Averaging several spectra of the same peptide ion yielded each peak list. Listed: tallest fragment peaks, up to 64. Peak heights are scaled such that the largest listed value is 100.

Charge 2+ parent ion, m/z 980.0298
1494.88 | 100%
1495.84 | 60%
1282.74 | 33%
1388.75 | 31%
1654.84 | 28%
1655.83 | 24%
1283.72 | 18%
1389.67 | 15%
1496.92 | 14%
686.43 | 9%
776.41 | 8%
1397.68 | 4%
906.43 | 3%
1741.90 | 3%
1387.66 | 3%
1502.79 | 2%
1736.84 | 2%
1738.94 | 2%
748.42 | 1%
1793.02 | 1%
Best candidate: [+304.2054]-C[+57.0215]PDVEVAVVDISVPR
Chance of being right: 0.90
Mods: an iTRAQ 8-plex tag on the N-terminus and carbamidomethylation on C1
Calculated mass: 1958.0450 Da
Bonds covered: 6 of 14
Protein: UDP-glucose 6-dehydrogenase 2 (UGD2, Q9LIA8)
Location: 24-38
Protein's organism: Arabidopsis thaliana
Stretches of unproven order: E5-V9, I11-R15
Peaks accounted for: 686.43 [y6] | 748.42 [a4] | 776.41 [b4] | 1282.74 [y12] | 1283.72 [y12 M+1] | 1388.75 [b10] | 1389.67 [b10 M+1] | 1397.68 [y13] | 1494.88 [y14] | 1495.84 [y14 M+1]

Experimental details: Species: Arabidopsis thaliana. The experiment used CID for fragmentation. Fragment m/z values are accurate only to about 0.5.